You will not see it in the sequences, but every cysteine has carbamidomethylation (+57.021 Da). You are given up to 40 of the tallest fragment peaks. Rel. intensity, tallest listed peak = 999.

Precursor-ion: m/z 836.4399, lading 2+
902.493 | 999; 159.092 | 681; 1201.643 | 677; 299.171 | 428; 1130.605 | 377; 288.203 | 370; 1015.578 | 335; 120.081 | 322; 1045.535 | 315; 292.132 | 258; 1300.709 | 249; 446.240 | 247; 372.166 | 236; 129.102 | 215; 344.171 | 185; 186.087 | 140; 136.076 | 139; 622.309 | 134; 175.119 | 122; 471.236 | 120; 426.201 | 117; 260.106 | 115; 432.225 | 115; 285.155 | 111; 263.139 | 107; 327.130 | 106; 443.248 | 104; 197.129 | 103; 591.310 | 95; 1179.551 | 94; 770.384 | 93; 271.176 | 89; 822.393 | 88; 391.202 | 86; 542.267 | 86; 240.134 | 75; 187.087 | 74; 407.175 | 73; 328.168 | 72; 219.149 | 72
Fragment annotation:
159.092 → imm(W)
175.119 → y_1
186.087 → b_3
271.176 → y_2-NH3
288.203 → y_2
344.171 → a_4
372.166 → b_4
471.236 → b_5
542.267 → b_6
591.310 → y_5
770.384 → b_8
902.493 → y_8
1015.578 → y_9
1130.605 → y_10
1201.643 → y_11
1300.709 → y_12
Assignment: GGAWVADLPTITSDIR (99%)
Mods: none
Monoisotopic mass: 1670.8628 Da
Intensity explained: 58%
Backbone bonds with an ion: 9 of 15
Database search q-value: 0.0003
From protein: Cobalamin-independent methionine synthase MetE C-terminal/archaeal domain-containing protein (NEMVEDRAFT_v1g238554, A7RIK3)
Position in protein: 99-114
Protein's organism: Nematostella vectensis

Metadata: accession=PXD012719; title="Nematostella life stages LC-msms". In terms of species, the sample is from Nematostella vectensis. The protease here was trypsin. Instrument | Q Exactive. Fragment m/z values are singly charged equivalents where a charge could be assigned, and as recorded otherwise.